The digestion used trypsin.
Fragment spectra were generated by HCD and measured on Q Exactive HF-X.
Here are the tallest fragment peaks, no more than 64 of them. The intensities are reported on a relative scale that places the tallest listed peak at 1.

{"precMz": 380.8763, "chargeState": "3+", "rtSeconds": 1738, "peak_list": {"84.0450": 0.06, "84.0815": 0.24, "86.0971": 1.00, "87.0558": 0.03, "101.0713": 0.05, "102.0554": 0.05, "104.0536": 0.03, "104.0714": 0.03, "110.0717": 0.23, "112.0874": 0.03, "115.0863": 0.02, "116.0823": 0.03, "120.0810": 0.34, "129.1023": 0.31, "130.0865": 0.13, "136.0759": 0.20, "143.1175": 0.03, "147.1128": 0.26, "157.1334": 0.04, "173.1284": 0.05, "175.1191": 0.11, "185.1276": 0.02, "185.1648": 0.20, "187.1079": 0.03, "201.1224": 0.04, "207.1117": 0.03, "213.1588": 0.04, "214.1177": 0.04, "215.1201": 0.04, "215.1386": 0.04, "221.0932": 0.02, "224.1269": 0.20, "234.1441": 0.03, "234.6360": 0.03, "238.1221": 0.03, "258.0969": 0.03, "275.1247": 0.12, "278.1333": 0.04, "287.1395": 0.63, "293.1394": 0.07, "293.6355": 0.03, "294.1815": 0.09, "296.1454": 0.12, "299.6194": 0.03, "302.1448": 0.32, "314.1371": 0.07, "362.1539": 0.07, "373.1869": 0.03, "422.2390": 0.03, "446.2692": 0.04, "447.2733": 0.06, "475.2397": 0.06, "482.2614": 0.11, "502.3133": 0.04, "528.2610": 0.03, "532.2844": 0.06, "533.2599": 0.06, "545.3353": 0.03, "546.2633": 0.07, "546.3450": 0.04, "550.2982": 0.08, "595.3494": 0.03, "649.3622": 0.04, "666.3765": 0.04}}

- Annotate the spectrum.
  147.1128 → y1 +K
294.1815 → y2 +F
482.2614 → y4 +TS
595.3494 → y5 +L
666.3765 → y6 +A
275.1247 → b2 +HH
362.1539 → b3 +S
475.2397 → b4 +L
238.1221 → b4^2
129.1023 → y1-H2O
130.0865 → y1-NH3
649.3622 → y6-NH3
528.2610 → b5-H2O
84.0815 → imm K-NH3
86.0971 → imm L/I
110.0717 → imm H
120.0810 → imm F

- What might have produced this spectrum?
  1. HHSLALTSFK	99%

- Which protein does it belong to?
  tRNA-splicing endonuclease subunit Sen34 (TSEN34, Q9BSV6), residues 78 to 87.

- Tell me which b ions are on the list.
  b2, b3 and b4.